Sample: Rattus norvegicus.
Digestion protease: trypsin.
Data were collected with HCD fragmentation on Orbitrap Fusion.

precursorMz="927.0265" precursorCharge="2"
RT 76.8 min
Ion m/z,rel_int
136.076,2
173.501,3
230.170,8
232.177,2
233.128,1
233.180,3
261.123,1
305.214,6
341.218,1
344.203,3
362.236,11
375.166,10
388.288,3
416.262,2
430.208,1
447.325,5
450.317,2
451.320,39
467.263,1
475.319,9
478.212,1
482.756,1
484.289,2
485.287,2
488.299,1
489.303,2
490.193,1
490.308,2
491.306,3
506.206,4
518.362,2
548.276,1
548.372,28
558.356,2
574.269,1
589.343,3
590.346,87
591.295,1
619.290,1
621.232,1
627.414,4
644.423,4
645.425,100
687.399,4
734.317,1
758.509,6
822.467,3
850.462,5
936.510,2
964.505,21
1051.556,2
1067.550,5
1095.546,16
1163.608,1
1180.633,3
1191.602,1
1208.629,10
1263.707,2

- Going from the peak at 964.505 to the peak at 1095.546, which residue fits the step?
  For a gap of 131.041, the match is methionine (M), with residue mass 131.040.

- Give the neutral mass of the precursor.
  First m/z − 1.00728, then × 2: 1852.038 Da.

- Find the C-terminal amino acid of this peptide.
  It is lysine (K).

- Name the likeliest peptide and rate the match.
  #1 (+304.21)-GLDPYNMLPPK(+304.21)	0.99

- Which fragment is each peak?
  imm Y = 136.08, int(PY-CO) = 233.13, int(PY) = 261.12, cleaved tag = 305.21, b1 = 362.24, int(PYN) = 375.17, a2 = 447.33, y1 = 451.32, b2 = 475.32, int(DPYN) = 490.19, int(PYNM) = 506.21, y2 = 548.37, b3 = 590.35, int(PYNML) = 619.29, y3-H2O = 627.41, y3 = 645.43, b4 = 687.40, y4 = 758.51, a5 = 822.47, b5 = 850.46, a6 = 936.51, b6 = 964.51, a7 = 1067.55, b7 = 1095.55, a8 = 1180.63, b8-NH3 = 1191.60, b8 = 1208.63, y8 = 1263.71

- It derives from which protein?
  Cytochrome c oxidase subunit 5B, mitochondrial (Cox5b, P12075), residues 58 to 68.